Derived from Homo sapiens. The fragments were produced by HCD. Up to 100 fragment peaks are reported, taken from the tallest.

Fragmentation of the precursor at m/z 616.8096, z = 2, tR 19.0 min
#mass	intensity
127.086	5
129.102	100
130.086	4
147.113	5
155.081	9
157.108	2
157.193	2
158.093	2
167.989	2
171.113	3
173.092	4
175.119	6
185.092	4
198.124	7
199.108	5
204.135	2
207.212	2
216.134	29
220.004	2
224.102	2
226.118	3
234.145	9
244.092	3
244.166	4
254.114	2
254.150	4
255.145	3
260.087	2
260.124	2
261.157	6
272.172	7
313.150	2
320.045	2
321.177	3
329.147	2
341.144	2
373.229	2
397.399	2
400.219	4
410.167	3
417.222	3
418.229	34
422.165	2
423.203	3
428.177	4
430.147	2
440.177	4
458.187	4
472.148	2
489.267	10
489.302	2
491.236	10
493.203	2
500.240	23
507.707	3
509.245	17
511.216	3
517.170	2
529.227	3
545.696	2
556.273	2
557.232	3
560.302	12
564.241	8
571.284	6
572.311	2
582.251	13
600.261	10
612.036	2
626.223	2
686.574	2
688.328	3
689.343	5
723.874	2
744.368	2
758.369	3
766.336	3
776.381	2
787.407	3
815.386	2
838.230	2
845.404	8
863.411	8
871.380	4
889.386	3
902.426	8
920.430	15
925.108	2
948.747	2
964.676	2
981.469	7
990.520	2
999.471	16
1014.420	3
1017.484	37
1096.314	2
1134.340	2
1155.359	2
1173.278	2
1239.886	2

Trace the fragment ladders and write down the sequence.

For precursor m/z 616.8096 and charge 2+: neutral mass 1231.605 Da.

Series: y; read from: C-terminus; start: water plus a proton (19.018):
y1 147.113: +128.095 = K
y2 234.145: +87.032 = S
y3 321.177: +87.032 = S
y4 418.229: +97.052 = P
y5 489.267: +71.038 = A
y6 560.302: +71.035 = A
y7 689.343: +129.041 = E
y8 776.381: +87.038 = S
y9 863.411: +87.030 = S
y10 920.430: +57.019 = G
y11 1017.484: +97.054 = P
End of the y ladder to MH+: 215.13 = perhaps K + S (order unknown)

b series, N-terminal end first, starting from the mass of a proton (1.007):
b2 216.134: +215.127 = perhaps K + S (order unknown)
b? 815.386: +599.252 = a gap, left open
b? 999.471: +184.085 = perhaps P + S (order unknown)
What remains between the final b ion and the whole peptide (MH+, less water)? 215.13 = perhaps K + S (order unknown)

These singly charged ions give only part of the sequence: <215.127>PGSSEAAPSSK.

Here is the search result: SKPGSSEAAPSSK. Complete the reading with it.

Gap 215.127 -> SK (215.127)
The whole peptide comes to 1231.604 Da, against 1231.605 measured.

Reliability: very high
Peaks accounted for: y1-18 = 129.102; y11 = 1017.484; y4 = 418.229; b2 = 216.134; b11^2+ = 500.240; y11^2+ = 509.245; b11 = 999.471; y10 = 920.430; y6 = 560.302; b11-18^2+ = 491.236; y5 = 489.267; internal PG = 155.081; y2 = 234.145; y10-18 = 902.426; y9-18 = 845.404; y9 = 863.411; b2-18 = 198.124; b11-18 = 981.469; b2-17 = 199.108; y1 = 147.113; internal PG-28 = 127.086; y7 = 689.343; y4-18 = 400.219; internal PGSSE = 458.187; internal PS = 185.092; y1-17 = 130.086; y3 = 321.177; y9-18^2+ = 423.203; y8-18 = 758.369; internal PGSSEA = 529.227; b9 = 815.386; y8 = 776.381; internal PGSS = 329.147